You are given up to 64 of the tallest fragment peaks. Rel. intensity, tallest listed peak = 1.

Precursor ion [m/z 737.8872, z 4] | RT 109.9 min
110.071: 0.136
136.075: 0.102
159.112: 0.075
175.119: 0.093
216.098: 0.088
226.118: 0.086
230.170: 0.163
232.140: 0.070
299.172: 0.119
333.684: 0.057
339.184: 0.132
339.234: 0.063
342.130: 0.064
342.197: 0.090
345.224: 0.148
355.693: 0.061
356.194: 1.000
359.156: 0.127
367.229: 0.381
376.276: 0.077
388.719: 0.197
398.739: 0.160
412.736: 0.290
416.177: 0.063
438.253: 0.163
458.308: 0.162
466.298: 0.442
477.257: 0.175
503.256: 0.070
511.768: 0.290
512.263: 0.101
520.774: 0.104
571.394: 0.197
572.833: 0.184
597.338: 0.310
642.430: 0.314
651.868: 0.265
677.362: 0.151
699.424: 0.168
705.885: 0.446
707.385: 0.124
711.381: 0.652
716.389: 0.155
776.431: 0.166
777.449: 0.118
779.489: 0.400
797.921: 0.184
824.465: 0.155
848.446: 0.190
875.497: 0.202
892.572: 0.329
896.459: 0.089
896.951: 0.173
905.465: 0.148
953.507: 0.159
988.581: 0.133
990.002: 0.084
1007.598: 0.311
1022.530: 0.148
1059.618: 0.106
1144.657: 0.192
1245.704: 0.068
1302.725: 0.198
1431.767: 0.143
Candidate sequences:
  [TMT6plex]-HVMNLESVNTYEGTHDIHALILGR | 99%
Theoretical neutral mass: 2947.5177 Da
Mass error: +0.7 ppm
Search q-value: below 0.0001
Protein's organism: Felis catus
Observed mass: 2947.520 Da
Stretches of unproven order: none
Ions assigned:
110.071 immonium H
136.075 immonium Y
175.119 y1
216.098 NT internal
230.170 tag ion
232.140 y2
299.172 b3(2+)
339.234 a1
345.224 y3
356.194 b4(2+)
367.229 b1
412.736 b5(2+)
458.308 y4
466.298 b2
477.257 b6(2+)
511.768 b7-18(2+)
512.263 b7-17(2+)
520.774 b7(2+)
571.394 y5
572.833 y10(2+)
597.338 b3
642.430 y6
651.868 y12(2+)
707.385 y13-18(2+)
711.381 b4
716.389 y13(2+)
779.489 y7
797.921 y14(2+)
824.465 b5
848.446 y15(2+)
892.572 y8
896.459 y16-18(2+)
896.951 y16-17(2+)
905.465 y16(2+)
953.507 b6
990.002 y18-17(2+)
1007.598 y9
1022.530 b7-18
1144.657 y10
1245.704 y11
1302.725 y12
1431.767 y13

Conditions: Organism of origin: Felis catus. Recorded for this sample: material: kidney medulla. Proteolysis: trypsin. Recorded on Orbitrap Fusion Lumos.